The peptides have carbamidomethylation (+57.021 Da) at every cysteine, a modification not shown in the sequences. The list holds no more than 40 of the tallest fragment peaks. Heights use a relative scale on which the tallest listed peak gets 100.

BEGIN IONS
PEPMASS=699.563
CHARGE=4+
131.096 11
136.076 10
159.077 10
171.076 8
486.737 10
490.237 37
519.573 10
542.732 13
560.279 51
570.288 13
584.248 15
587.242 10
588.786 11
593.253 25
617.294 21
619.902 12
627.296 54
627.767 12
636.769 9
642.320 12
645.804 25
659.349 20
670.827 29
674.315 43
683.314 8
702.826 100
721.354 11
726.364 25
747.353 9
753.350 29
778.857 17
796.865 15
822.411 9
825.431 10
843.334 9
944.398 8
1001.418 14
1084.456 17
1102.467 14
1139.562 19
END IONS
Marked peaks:
mz,ion
490.24,y6
627.30,y7
726.36,y8
825.43,y9
486.74,y10++
588.79,y12++
617.29,y13++
645.80,y14++
674.32,y15++
702.83,y16++
796.87,y18++
159.08,b2
944.40,b9
1001.42,b10
1102.47,b11
642.32,y15-CH4SO++
670.83,y16-CH4SO++
1084.46,b11-H2O
542.73,b11-H2O++
593.25,b12-H2O++
636.77,b13-H2O++
Potential peptides:
1. ASTESHETTGTTSTGGGGGFM[Oxidation]VVHGGGGSR (prob. 99%)
Mods: oxidation on M21; Formula: C111H175N37O46S; Theoretical neutral mass: 2794.2213 Da; Bonds covered: 15 of 29; Measured neutral mass: 2794.223 Da; Stretches of unproven order: A1-S2, T3-T9, S13-T14, G19-F20, G25-R30

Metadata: Sample species: Arabidopsis thaliana. The sample: material: aerial parts; treatment: wind 4 m/s for 5 min; genotype: MKK1-TurboID transgenic. Instrument used: Orbitrap Fusion Lumos.